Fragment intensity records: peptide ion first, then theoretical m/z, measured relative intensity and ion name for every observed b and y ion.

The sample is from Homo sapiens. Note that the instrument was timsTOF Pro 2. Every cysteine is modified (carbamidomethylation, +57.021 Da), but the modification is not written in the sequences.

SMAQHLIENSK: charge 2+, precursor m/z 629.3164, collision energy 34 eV
348.188, 30 y3 | 477.230, 76 y4 | 555.234, 58 b5 | 590.314, 62 y5 | 668.318, 63 b6 |
703.398, 100 y6 | 781.403, 86 b7 | 840.457, 49 y7 | 968.516, 41 y8 | 1039.553, 14 y9

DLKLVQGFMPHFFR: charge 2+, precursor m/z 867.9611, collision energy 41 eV
322.187, 7 y2 | 357.213, 14 b3 | 469.256, 16 y3 | 470.297, 100 b4 | 569.366, 51 b5 |
606.315, 7 y4 | 697.424, 7 b6 | 703.367, 54 y5 | 754.446, 7 b7 | 834.408, 15 y6 |
901.514, 32 b8 | 981.476, 28 y7 | 1032.555, 18 b9 | 1038.498, 33 y8 | 1129.607, 16 b10 |
1166.556, 45 y9 | 1265.625, 28 y10 | 1266.666, 7 b11 | 1378.709, 36 y11 | 1413.735, 7 b12

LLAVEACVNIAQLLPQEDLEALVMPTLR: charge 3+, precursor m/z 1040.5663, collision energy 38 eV
486.303, 100 y4 | 617.344, 86 y5 | 716.412, 69 y6 | 862.966, 49 y15++ | 900.534, 46 y8 |
1142.660, 64 y10 | 1282.682, 15 b12 | 1395.766, 45 b13

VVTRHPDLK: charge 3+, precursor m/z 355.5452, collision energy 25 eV
260.197, 19 y2 | 375.224, 45 y3 | 403.219, 100 b7++ | 456.293, 53 b4 | 472.277, 39 y4 |
593.352, 52 b5 | 609.336, 10 y5